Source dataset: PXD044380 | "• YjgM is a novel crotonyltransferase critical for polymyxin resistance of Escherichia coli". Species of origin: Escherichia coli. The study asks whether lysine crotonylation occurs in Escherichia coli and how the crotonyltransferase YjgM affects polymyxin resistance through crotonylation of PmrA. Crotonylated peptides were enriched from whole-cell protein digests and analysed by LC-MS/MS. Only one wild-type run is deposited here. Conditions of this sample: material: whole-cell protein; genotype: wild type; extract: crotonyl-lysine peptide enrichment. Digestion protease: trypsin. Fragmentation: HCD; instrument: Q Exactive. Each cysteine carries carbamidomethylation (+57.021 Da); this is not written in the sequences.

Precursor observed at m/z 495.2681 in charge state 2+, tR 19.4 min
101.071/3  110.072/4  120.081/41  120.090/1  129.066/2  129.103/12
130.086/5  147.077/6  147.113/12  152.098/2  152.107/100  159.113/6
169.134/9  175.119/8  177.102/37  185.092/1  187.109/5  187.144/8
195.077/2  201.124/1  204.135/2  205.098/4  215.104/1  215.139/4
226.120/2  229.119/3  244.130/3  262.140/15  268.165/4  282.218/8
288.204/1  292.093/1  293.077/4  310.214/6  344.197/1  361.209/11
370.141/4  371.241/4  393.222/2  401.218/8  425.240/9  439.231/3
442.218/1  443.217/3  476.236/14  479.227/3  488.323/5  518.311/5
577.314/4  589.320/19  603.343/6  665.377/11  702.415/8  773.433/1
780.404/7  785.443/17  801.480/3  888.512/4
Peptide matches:
#1 GFK[Crotonyl]LDVDK, probability 0.99
Modifications: crotonylation on K3; Matched intensity: 44%; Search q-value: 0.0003; Organism: Escherichia coli; Measured neutral mass: 988.522 Da; Order not shown by the fragments: G1-F2
Marked peaks: y1 = 147.113, y2 = 262.140, y3 = 361.209, y4 = 476.236, y5 = 589.320, y6 = 785.443, y6++ = 393.222, b2 = 205.098, b3 = 401.218, y1-H2O = 129.103, y1-NH3 = 130.086, y2-H2O = 244.130, a2 = 177.102, K[Crotonyl]LD internal = 425.240, LDVD internal = 443.217, Imm-F = 120.081